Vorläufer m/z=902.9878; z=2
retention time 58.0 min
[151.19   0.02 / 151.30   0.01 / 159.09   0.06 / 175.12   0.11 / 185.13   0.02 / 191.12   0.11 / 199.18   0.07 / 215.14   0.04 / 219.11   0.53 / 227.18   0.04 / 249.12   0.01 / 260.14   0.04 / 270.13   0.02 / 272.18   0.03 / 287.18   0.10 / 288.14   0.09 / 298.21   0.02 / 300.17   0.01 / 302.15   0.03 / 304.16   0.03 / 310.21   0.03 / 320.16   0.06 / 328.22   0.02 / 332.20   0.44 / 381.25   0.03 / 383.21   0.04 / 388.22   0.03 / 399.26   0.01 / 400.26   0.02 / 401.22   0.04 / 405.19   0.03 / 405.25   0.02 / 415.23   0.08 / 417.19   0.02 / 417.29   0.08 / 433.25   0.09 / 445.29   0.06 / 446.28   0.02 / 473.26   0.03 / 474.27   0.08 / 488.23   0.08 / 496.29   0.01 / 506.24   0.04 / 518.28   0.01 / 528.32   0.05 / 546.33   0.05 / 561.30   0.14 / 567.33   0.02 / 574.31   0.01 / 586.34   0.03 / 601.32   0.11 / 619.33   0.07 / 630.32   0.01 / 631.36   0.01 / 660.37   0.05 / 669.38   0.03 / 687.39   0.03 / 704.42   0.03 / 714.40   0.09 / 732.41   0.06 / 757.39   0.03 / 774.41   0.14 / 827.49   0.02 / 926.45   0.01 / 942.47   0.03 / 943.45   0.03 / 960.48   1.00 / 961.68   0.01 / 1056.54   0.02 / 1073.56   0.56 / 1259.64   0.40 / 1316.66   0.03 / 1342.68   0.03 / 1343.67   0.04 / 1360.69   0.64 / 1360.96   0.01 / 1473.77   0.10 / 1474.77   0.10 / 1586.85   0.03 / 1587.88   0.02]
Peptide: FALITWIGENVSGLQ(deam)R
P(correct): 99%
Next best: -
Mods: deamidation on Q15
Precursor mass error: +5.0 ppm
Explained intensity: 83%
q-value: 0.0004
Residues the ladder does not order: F1-A2, G8-E9, G13-L14
Explained peaks: [(175.12, "y1 +R"), (304.16, "y2 +Q(deam)"), (474.27, "y4 +GL"), (561.30, "y5 +S"), (660.37, "y6 +V"), (774.41, "y7 +N"), (960.48, "y9 +GE"), (1073.56, "y10 +I"), (1259.64, "y11 +W"), (630.32, "y11^2"), (1360.69, "y12 +T"), (1473.77, "y13 +I"), (1586.85, "y14 +L"), (219.11, "b2 +FA"), (332.20, "b3 +L"), (445.29, "b4 +I"), (546.33, "b5 +T"), (732.41, "b6 +W"), (757.39, "y7-NH3"), (942.47, "y9-H2O"), (943.45, "y9-NH3"), (1056.54, "y10-NH3"), (1342.68, "y12-H2O"), (1343.67, "y12-NH3"), (528.32, "b5-H2O"), (714.40, "b6-H2O"), (827.49, "b7-H2O"), (191.12, "a2"), (417.29, "a4"), (704.42, "a6"), (185.13, "int AL"), (199.18, "int LI-CO"), (215.14, "int IT"), (227.18, "int LI"), (260.14, "int TW-CO"), (270.13, "int TW-H2O"), (272.18, "int WI-CO"), (288.14, "int TW"), (298.21, "int ALI"), (300.17, "int WI"), (310.21, "int LIT-H2O"), (328.22, "int LIT"), (383.21, "int ITW-H2O"), (399.26, "int ALIT"), (401.22, "int ITW"), (159.09, "imm(W)"), (1474.77, "y13 isotope")]

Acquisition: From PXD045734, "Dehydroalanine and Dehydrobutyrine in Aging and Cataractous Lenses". The analysed material came from Homo sapiens. Sample conditions: material: lens fiber cells; extract: urea-insoluble fraction; lens region: inner nucleus. Enzymatic digestion was performed using trypsin. Precursors were fragmented using HCD; instrument: Q Exactive.